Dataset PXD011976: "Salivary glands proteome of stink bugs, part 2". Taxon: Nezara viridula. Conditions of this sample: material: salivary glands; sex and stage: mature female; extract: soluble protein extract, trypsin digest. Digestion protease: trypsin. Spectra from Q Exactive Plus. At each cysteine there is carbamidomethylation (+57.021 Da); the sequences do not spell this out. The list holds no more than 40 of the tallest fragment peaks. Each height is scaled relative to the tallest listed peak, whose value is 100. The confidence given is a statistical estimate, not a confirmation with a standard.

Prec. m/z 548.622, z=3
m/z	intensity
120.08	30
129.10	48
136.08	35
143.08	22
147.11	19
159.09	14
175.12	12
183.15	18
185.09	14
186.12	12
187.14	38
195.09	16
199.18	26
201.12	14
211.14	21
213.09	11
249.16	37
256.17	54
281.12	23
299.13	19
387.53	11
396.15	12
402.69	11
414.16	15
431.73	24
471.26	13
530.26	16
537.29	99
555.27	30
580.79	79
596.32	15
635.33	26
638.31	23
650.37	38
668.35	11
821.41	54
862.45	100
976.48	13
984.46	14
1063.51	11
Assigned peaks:
143.08 b2
175.12 y1
183.15 int IP-CO
185.09 int PS
211.14 int IP
213.09 int DP
256.17 b3
281.12 int PSN-H2O
299.13 int PSN
431.73 y7^2
537.29 y4
580.79 y10^2
638.31 y11^2
650.37 y5
862.45 y7
Possible sequences:
* AAIIDPSNPDIPHQR [almost certain]
Elemental formula: C71H114N22O23
Calculated mass: 1642.8427 Da
Share of listed intensity explained: 51%
Cleavages seen: 8 of 14
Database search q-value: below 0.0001
Organism: Nezara viridula
Residues whose order the peaks leave open: P6-N8, P9-D10, P12-Q14